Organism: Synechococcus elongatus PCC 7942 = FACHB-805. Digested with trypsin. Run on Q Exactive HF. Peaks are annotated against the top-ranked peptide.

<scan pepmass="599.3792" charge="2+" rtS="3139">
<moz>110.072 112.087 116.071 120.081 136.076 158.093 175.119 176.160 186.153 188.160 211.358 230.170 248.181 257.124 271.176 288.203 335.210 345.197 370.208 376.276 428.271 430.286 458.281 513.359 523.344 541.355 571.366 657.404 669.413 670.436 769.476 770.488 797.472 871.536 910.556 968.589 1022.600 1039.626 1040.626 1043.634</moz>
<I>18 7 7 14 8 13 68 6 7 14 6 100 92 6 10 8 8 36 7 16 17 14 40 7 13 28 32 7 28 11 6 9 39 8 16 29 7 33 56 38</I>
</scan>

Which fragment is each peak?
ion	m/z
y1	175.119
y2	288.203
y5	657.404
y6	770.488
y7	871.536
b2	428.271
b3	541.355
b4	669.413
b5	797.472
b6	910.556
y1-NH3	158.093
y2-NH3	271.176
b3-H2O	523.344
a3	513.359
a5	769.476
internal IQQ	370.208
imm. R-NH3	112.087
intact tag	230.170

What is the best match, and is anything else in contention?
[TMT6plex]-PTIQQLIR
Estimated confidence: 0.99

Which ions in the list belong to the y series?
y1, y2, y5, y6 and y7.

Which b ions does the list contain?
b2, b3, b4, b5 and b6.